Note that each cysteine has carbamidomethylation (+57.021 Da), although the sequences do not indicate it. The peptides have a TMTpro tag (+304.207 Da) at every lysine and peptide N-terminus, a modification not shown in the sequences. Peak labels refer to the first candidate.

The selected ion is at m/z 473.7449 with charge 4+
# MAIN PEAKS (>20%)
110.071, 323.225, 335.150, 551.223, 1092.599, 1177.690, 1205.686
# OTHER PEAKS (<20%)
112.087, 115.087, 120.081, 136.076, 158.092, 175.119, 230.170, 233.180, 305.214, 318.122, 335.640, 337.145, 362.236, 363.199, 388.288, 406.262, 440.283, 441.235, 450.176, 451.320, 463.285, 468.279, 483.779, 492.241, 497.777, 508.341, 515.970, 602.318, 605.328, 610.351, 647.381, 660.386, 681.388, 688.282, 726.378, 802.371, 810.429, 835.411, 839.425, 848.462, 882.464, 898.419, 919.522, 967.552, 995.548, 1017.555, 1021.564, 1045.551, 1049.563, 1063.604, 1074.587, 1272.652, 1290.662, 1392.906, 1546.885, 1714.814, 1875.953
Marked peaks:
* 175.119 = y1 +R
* 335.150 = y2 +C
* 450.176 = y3 +D
* 551.223 = y4 +T
* 688.282 = y5 +H
* 898.419 = y7 +PL
* 468.279 = b1 +Y
* 441.235 = b4++ +RPC
* 497.777 = b5++ +L
* 158.092 = y1-NH3
* 318.122 = y2-NH3
* 335.640 = y5-H2O++
* 440.283 = a1
* 110.071 = imm. H
* 112.087 = imm. R-NH3
* 136.076 = imm. Y
* 305.214 = whole tag
Leading candidate: YRPCLPLHTDCR
Assignment confidence: 99%
Runners-up: -
Mods: only the fixed ones
Chemical formula: C75[13C]7H131N23[15N]2O22S2
Monoisotopic mass: 1890.9517 Da
Share of listed intensity explained: 41%
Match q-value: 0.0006
Measured neutral mass: 1890.950 Da

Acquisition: The sample originates from Rattus norvegicus. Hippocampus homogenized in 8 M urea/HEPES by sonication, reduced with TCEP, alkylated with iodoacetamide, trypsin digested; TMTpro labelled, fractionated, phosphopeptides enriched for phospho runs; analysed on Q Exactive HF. Conditions of this sample: material: hippocampus; time: aged (70 weeks old at start); tmt mix: ethanol gavage and water gavage rats; fraction: 7. For digestion, trypsin was used. Instrument: Q Exactive HF.